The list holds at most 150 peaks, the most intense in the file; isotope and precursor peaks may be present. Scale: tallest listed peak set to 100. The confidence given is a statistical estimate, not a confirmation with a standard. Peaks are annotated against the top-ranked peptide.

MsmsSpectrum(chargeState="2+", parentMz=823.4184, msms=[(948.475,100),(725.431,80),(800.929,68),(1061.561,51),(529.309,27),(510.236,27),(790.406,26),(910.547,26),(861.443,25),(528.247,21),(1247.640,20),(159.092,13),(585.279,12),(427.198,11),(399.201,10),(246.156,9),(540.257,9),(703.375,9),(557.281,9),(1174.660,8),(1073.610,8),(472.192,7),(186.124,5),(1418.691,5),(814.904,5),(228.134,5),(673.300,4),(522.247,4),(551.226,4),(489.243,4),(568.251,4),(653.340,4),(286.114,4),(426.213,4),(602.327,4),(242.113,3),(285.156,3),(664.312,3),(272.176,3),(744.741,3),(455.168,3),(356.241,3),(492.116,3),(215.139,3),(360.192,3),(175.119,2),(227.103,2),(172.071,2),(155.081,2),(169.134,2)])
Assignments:
m/z 175.119: y(1) +R
m/z 246.156: y(2) +A
m/z 489.243: y(4) +NE
m/z 602.327: y(5) +I
m/z 703.375: y(6) +T
m/z 790.406: y(7) +S
m/z 861.443: y(8) +A
m/z 948.475: y(9) +S
m/z 1061.561: y(10) +I
m/z 1247.640: y(11) +W
m/z 228.134: b(2) +IN
m/z 285.156: b(3) +G
m/z 399.201: b(4) +N
m/z 585.279: b(5) +W
m/z 568.251: b(5)-NH3
m/z 557.281: a(5)
m/z 814.904: parent-NH3++
m/z 172.071: int. NG
m/z 215.139: int. TI
m/z 286.114: int. NGN
m/z 472.192: int. NGNW
m/z 159.092: imm W
Possible identities:
* INGNWISASTINEAR - firm, 99%
Elemental formula: C70H112N22O24
Theoretical neutral mass: 1644.8220 Da
Mass error: +0.2 ppm
Explained intensity: 48%
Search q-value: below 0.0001
Source protein: Programmed cell death protein 4 (Pdcd4, Q61823)
Location: 40-54
Order not shown by the fragments: I1-N2, N12-E13

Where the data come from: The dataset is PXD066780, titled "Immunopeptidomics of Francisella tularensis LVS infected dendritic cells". Enzyme field: none; sample not digested. MS instrument: Q Exactive.